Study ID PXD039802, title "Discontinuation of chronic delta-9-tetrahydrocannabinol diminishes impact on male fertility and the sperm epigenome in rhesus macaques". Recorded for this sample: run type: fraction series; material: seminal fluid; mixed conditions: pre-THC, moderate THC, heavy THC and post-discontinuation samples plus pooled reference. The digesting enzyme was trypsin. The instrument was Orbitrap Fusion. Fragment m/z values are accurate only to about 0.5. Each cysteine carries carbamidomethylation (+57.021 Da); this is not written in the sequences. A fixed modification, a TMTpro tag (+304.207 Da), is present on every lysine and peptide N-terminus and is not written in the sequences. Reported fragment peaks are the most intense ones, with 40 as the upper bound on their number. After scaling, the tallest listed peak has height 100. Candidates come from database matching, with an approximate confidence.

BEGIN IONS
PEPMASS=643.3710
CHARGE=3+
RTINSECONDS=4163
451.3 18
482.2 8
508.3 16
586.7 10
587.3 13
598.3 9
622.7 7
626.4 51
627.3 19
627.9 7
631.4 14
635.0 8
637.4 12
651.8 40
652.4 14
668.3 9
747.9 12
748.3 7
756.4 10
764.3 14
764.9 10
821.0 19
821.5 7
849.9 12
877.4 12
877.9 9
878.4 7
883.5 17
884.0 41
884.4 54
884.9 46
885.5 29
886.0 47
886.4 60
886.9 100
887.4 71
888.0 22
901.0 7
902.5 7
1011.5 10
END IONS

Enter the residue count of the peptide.
10 residues in total.

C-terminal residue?
R = arginine.

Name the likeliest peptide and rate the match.
EKCFEPQLLR
ID confidence: 99%
Next best: none found

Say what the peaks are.
626.4 -> y5, 651.8 -> b5^2+, 627.3 -> y5 iso1, 821.0 -> b8^2+, 764.3 -> b7^2+, 587.3 -> b4^2+, 747.9 -> y9^2+, 877.4 -> b9^2+, 637.4 -> precursor-18^3+, 902.5 -> y7

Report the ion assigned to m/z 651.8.
Ion: b5^2+. m/z: 651.8. Corresponds to the first 5 residues (EKCFE), charge 2+.

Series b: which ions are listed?
b4, b5, b7, b8 and b9.

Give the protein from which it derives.
Coagulation factor XII (F12, F7FY72), residues 133 to 142; number of other genes with the same peptide: 1.